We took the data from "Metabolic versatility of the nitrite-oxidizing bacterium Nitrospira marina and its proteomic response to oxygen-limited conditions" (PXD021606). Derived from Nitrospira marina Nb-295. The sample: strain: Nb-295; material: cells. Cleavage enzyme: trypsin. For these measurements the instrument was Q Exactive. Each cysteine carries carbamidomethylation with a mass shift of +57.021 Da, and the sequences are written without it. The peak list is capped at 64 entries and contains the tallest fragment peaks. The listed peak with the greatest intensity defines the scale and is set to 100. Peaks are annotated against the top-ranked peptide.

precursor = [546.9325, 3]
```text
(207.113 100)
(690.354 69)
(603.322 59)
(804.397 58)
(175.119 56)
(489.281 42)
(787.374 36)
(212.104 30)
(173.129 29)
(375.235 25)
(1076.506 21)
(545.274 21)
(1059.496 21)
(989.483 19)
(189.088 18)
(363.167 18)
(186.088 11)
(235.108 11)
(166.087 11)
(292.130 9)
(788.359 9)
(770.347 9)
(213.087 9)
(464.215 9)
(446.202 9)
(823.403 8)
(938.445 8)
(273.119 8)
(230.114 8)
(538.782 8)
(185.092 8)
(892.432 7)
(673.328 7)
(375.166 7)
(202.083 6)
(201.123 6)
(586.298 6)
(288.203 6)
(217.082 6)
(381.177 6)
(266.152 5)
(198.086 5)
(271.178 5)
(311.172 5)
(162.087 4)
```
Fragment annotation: 288.20 -> y2 | 375.24 -> y3 | 489.28 -> y4 | 603.32 -> y5 | 690.35 -> y6 | 804.40 -> y7 | 989.48 -> y9 | 1076.51 -> y10 | 235.11 -> b2 | 363.17 -> b3 | 464.22 -> b4 | 271.18 -> y2-NH3 | 586.30 -> y5-NH3 | 673.33 -> y6-NH3 | 787.37 -> y7-NH3 | 446.20 -> b4-H2O | 545.27 -> b5-H2O | 207.11 -> a2 | 173.13 -> internal TV-CO | 186.09 -> internal GQ | 201.12 -> internal TV | 202.08 -> internal NS | 212.10 -> internal QT-H2O | 230.11 -> internal QT | 273.12 -> internal SGQ | 292.13 -> internal YQ
Best candidate: AYQTVSGQNSNNSVR(+14.02) - 0.70